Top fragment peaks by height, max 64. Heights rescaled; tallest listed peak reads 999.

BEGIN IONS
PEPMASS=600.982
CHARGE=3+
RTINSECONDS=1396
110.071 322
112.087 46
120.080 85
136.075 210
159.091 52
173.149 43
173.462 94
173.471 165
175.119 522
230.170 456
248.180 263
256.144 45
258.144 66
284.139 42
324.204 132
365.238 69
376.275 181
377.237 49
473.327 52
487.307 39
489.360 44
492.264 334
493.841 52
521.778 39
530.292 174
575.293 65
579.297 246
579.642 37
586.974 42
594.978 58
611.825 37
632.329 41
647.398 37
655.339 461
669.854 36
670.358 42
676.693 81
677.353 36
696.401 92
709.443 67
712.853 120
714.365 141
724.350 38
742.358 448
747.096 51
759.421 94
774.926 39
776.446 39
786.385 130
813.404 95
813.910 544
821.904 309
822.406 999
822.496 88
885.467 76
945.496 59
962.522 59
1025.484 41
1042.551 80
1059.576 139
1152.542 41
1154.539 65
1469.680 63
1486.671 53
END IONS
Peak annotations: y1 +R = 175.119; y3 +K[TMT6plex]D = 647.398; y3++ = 324.204; y4 +E = 776.446; y5 +W = 962.522; y6 +P = 1059.576; y6++ = 530.292; y7++ +Y = 611.825; y8++ +S = 655.339; y9++ +D = 712.853; b1 +[TMT6plex]-F = 377.237; b2 +D = 492.264; b3 +S = 579.297; b4 +Y = 742.358; b6 +PW = 1025.484; b7 +E = 1154.539; b9++ +K[TMT6plex]D = 813.910; y4-NH3 = 759.421; y5-NH3 = 945.496; y6-NH3 = 1042.551; y6-NH3++ = 521.778; b4-H2O = 724.350; a4 = 714.365; parent-H2O+++ = 594.978; int PW-CO = 256.144; int PW = 284.139; int EK[TMT6plex] = 487.307; int PWEK[TMT6plex]D = 885.467; imm R-NH3 = 112.087; imm F = 120.080; imm Y = 136.075; imm W = 159.091; tag ion = 230.170
Candidate: [TMT6plex]-FDSYPWEK[TMT6plex]DR
Confidence in the match: 0.99
Other contenders: -
Chemical formula: C78[13C]8H123N17[15N]2O23
Intensity explained: 57%
Bonds covered: 8 of 9
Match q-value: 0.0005
Organism: Chaetomium thermophilum
Precursor neutral mass: 1799.924 Da

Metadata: Organism of origin: Thermochaetoides thermophila. Sample conditions: strain: CGMCC 3.17990; material: mycelium; medium: CCM medium; time: 3 days growth; temperature: 30, 50 and 55 °C mixed in one TMT set; fraction: 5. Digestion was done with trypsin. MS instrument: Q Exactive Plus | fragmentation: HCD.